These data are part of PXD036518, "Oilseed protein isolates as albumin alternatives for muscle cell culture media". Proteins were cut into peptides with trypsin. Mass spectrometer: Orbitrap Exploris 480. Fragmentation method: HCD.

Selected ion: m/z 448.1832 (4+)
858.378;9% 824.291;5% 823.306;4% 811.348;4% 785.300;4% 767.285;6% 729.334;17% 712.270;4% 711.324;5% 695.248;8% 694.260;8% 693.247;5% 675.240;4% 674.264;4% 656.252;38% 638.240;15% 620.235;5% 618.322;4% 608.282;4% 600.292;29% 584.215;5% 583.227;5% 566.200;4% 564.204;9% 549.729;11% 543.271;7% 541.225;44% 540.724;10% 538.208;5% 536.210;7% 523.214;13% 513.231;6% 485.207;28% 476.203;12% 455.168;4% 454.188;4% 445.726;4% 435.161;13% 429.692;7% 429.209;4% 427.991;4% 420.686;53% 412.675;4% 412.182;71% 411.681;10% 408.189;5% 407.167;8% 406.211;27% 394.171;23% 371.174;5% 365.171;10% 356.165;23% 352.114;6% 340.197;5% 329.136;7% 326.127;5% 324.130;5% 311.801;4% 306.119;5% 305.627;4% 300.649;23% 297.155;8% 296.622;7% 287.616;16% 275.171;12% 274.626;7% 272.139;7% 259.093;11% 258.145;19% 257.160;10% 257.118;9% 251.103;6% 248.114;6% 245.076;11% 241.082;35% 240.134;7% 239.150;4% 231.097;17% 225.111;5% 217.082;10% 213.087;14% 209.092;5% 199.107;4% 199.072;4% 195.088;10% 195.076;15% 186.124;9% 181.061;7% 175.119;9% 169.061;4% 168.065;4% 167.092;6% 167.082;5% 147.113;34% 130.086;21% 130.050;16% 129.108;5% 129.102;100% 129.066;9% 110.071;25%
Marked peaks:
immonium H: 110.071
y1-H2O: 129.102
y1-NH3: 130.086
y1: 147.113
int GH-CO: 167.092
b2-H2O: 169.061
int GK: 186.124
int GH: 195.088
int DE-CO: 217.082
int EE-CO: 231.097
int EE-H2O: 241.082
int DE: 245.076
y2-H2O: 257.160
y2-NH3: 258.145
int EE: 259.093
y4++: 272.139
y2: 275.171
b3-H2O: 297.155
y5++: 300.649
int EGH-H2O: 306.119
int EGH: 324.130
int GHM: 326.127
y6-H2O++: 356.165
y6++: 365.171
y3: 406.211
b4-H2O: 412.182
y7-H2O++: 420.686
y7++: 429.692
int GHMQ: 454.188
int EGHM: 455.168
y8-H2O++: 485.207
b5-H2O: 541.225
y4: 543.271
y9-H2O++: 549.729
y5: 600.292
b6-H2O: 656.252
b6: 674.264
y6-H2O: 711.324
y6: 729.334
b7-H2O: 785.300
y7: 858.378
Sequence: EGKDEDEEEEGHMQK
Chance of being right: 99%
Next best: none
Formula: C70H108N20O33S
Calculated monoisotopic mass: 1788.7108 Da
Precursor mass error: -4.0 ppm
Explained intensity: 65%
Cleavages seen: 8 of 14
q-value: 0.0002
Peptide ends: one end was not made by the enzyme
Stretches of unproven order: E1-D6